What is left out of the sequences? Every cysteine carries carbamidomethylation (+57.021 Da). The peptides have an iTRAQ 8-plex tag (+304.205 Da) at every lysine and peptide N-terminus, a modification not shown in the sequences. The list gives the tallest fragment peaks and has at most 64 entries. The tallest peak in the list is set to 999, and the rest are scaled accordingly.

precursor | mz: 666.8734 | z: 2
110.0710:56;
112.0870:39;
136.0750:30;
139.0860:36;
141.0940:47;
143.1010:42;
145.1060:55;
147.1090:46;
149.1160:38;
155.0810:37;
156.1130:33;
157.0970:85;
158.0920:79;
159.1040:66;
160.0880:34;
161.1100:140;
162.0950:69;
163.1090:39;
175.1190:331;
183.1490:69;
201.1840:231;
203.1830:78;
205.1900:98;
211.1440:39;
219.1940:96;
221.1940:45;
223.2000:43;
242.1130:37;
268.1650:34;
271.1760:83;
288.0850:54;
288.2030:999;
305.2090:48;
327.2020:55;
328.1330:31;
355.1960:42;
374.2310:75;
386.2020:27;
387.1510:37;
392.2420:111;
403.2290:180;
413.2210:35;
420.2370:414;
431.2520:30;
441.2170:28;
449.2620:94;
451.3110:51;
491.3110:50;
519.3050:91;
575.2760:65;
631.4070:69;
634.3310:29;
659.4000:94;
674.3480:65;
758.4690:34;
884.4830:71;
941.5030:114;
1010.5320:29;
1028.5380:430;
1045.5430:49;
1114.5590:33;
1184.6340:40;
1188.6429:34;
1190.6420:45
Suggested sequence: SGPIVGDDLR
How sure: high
PTMs: only the fixed ones; Theoretical neutral mass: 1331.7352 Da; Bonds covered: 7 of 9; Protein: Molecular chaperone DnaJ (PTTT1_LOCUS7424, A0A8J9S3G5); Residues: 189-198; Neutral mass: 1331.732 Da
Annotated peaks:
110.0710:56 (n/a);
112.0870:39 (R-17 immonium);
136.0750:30 (n/a);
139.0860:36 (n/a);
141.0940:47 (n/a);
143.1010:42 (n/a);
145.1060:55 (n/a);
147.1090:46 (n/a);
149.1160:38 (n/a);
155.0810:37 (int(GP));
156.1130:33 (n/a);
157.0970:85 (int(VG));
158.0920:79 (y(1)-17);
159.1040:66 (n/a);
160.0880:34 (n/a);
161.1100:140 (n/a);
162.0950:69 (n/a);
163.1090:39 (n/a);
175.1190:331 (y(1));
183.1490:69 (int(PI-28));
201.1840:231 (n/a);
203.1830:78 (n/a);
205.1900:98 (n/a);
211.1440:39 (int(PI));
219.1940:96 (n/a);
221.1940:45 (n/a);
223.2000:43 (n/a);
242.1130:37 (n/a);
268.1650:34 (int(GPI));
271.1760:83 (y(2)-17);
288.0850:54 (n/a);
288.2030:999 (y(2));
305.2090:48 (intact tag);
327.2020:55 (n/a);
328.1330:31 (n/a);
355.1960:42 (n/a);
374.2310:75 (n/a);
386.2020:27 (y(3)-17);
387.1510:37 (int(VGDD));
392.2420:111 (b(1));
403.2290:180 (y(3));
413.2210:35 (n/a);
420.2370:414 (n/a);
431.2520:30 (b(2)-18);
441.2170:28 (n/a);
449.2620:94 (b(2));
451.3110:51 (n/a);
491.3110:50 (n/a);
519.3050:91 (n/a);
575.2760:65 (y(5));
631.4070:69 (a(4));
634.3310:29 (n/a);
659.4000:94 (b(4));
674.3480:65 (y(6));
758.4690:34 (b(5));
884.4830:71 (y(8));
941.5030:114 (y(9));
1010.5320:29 (n/a);
1028.5380:430 (n/a);
1045.5430:49 (b(8));
1114.5590:33 (n/a);
1184.6340:40 (n/a);
1188.6429:34 (n/a);
1190.6420:45 (n/a)

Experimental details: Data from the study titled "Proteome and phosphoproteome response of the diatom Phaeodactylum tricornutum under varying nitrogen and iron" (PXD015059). Source species: Phaeodactylum tricornutum. Sample conditions: material: cells. The digest was prepared with trypsin. The experiment used LTQ Orbitrap Velos as its mass spectrometer.